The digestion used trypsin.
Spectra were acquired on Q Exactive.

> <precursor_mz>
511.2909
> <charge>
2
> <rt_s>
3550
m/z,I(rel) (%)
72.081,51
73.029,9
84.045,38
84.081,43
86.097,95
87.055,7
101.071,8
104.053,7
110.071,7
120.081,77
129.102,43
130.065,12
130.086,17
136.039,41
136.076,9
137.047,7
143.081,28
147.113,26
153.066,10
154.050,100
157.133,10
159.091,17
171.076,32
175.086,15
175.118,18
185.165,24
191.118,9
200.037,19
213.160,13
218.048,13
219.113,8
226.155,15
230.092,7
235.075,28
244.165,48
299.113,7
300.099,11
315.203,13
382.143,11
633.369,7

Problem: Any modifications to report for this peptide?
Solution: Yes, the peptide has oxidation on M2.

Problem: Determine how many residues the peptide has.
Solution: Residues: 9.

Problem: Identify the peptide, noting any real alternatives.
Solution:
  SM(ox)FLVLAPK: firm

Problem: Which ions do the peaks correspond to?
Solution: y1 147.113 | y2 244.165 | y3 315.203 | b2 235.075 | b3 382.143 | y1-H2O 129.102 | y1-NH3 130.086 | y2-H2O 226.155 | b2-CH4SO 171.076 | immonium V 72.081 | immonium K-NH3 84.081 | immonium L/I 86.097 | immonium M 104.053 | immonium F 120.081

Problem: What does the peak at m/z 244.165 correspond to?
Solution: That's y2 at m/z 244.165, in other words the last 2 residues (PK), charge 1+.